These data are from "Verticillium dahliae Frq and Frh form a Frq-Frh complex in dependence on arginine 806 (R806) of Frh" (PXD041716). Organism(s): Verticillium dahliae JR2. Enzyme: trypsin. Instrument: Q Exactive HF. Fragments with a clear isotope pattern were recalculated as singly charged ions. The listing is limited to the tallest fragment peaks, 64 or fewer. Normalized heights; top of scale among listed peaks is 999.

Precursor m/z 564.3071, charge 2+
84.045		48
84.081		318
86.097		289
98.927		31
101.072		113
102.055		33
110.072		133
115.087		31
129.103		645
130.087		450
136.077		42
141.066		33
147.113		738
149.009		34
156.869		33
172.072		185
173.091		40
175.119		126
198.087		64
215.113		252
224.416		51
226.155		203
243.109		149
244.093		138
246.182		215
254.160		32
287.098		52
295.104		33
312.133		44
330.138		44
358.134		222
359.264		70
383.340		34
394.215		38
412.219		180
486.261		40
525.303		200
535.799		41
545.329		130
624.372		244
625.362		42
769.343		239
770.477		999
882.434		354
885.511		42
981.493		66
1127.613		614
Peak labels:
mz,ion
84.081,K-NH3 immonium
86.097,L/I immonium
129.103,y(1)-H2O
130.087,y(1)-NH3
147.113,y(1)
172.072,b(3)
215.113,a(4)
226.155,internal PK
243.109,b(4)
244.093,internal GAD
246.182,y(2)
330.138,a(5)
358.134,b(5)
359.264,y(3)
412.219,internal ADPK
525.303,internal PKADI
535.799,y(11)++
545.329,y(5)
624.372,internal PKADIV
769.343,b(9)
770.477,y(7)
882.434,b(10)
885.511,y(8)
981.493,b(11)
1127.613,precursor
Ranking:
  GGGADPKADIVK, 99%
Mods: none | Molecular formula: C48H82N14O17 | Precursor mass error: +1.2 ppm | Intensity explained: 86%